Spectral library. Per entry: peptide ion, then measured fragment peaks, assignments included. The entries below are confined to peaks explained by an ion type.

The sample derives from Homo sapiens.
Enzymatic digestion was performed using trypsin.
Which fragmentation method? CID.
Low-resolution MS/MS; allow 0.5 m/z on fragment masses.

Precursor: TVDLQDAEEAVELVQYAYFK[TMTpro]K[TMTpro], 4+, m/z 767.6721
442.24 (40) <y2(2+)>
451.29 (44) <y1>
452.30 (5) <y1 isotope>
515.96 (75) <y3(2+)>
557.37 (4) <b5>
586.45 (6) <b11(2+)>
597.40 (100) <y4(2+)>
633.06 (93) <y5(2+) or y10(3+)>
651.07 (17) <b12(2+)>
707.50 (23) <b13(2+)>
714.66 (51) <y6(2+)>
743.58 (13) <b7>
756.96 (15) <b14(2+)>
778.72 (24) <y7(2+)>
828.27 (11) <y8(2+)>
872.59 (4) <b8>
884.64 (6) <y9(2+)>
902.70 (85) <b16(2+)>
938.28 (28) <b17(2+)>
956.90 (9) <y19(3+)>
1001.41 (4) <b9>
1019.63 (32) <b18(2+)>
1093.32 (16) <b19(2+)>
1171.65 (14) <b11>
1300.64 (9) <b12>
Confidence in the match: firm, 99%